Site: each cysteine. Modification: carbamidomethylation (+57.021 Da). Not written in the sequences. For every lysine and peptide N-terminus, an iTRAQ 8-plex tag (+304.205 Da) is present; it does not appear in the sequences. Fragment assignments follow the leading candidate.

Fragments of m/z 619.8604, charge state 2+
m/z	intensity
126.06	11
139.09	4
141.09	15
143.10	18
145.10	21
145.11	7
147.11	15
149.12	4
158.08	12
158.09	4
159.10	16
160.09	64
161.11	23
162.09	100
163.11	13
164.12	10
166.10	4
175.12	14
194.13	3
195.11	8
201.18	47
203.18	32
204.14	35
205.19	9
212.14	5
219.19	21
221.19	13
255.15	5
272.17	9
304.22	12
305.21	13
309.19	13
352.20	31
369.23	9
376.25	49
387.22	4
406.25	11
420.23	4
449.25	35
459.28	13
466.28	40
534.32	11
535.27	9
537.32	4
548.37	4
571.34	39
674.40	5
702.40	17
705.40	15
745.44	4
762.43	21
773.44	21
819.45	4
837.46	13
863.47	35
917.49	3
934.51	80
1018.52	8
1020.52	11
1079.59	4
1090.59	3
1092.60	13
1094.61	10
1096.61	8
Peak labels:
ion	m/z
y_1 +R	175.12
y_2 +P	272.17
y_3 +P	369.23
y_4 +P	466.28
y_5 +A	537.32
y_7 +PA	705.40
y_8 +G	762.43
y_9 +T	863.47
b_1 +A	376.25
b_3 +TG	534.32
b_5 +PA	702.40
b_6 +A	773.44
y_1-17	158.09
y_2-17	255.15
y_3-17	352.20
y_4-17	449.25
b_2-18	459.28
Match: ATGPAAPPPR
Reliability: 99%
Other possibilities: n/a
Error: -1.9 ppm | Protein: Synemin (SYNM, O15061) | Neutral mass: 1237.706 Da

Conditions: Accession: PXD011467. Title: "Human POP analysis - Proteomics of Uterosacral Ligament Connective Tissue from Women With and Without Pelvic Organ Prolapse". Sampled organism(s): Homo sapiens. The sample: material: uterosacral ligament connective tissue. Digestion protease: trypsin. Instrument of acquisition: Q Exactive.